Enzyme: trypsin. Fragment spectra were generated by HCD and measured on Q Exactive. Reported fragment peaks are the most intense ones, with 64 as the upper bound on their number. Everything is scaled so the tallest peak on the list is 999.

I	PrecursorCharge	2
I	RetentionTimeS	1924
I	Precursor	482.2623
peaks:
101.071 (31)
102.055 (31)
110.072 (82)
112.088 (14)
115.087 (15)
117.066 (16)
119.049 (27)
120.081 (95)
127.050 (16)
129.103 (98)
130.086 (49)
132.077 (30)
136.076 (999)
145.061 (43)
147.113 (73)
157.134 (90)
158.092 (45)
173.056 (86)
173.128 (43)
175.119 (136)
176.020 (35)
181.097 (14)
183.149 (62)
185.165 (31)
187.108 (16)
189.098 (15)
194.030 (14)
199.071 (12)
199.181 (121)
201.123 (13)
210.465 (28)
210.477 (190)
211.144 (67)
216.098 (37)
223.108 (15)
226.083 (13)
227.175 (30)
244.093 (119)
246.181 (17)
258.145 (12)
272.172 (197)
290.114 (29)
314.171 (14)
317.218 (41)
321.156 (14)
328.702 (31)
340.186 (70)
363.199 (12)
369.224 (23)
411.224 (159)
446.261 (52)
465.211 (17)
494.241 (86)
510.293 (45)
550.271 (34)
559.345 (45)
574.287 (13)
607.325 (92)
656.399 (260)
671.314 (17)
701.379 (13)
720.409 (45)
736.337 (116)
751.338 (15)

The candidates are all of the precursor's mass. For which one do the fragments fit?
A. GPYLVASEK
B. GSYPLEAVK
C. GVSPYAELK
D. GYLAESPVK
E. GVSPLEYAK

B: GSYPLEAVK.

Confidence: 0.99
Peak assignments: immonium E = 102.055, a2 = 117.066, b2-H2O = 127.050, y1-H2O = 129.103, y1-NH3 = 130.086, immonium Y = 136.076, b2 = 145.061, y1 = 147.113, y2 = 246.181, b3-H2O = 290.114, internal LEA = 314.171, y3 = 317.218, y6 2+ = 328.702, internal PLE = 340.186, internal PLEA = 411.224, y4 = 446.261, internal PLEAV = 510.293, y5 = 559.345, y6 = 656.399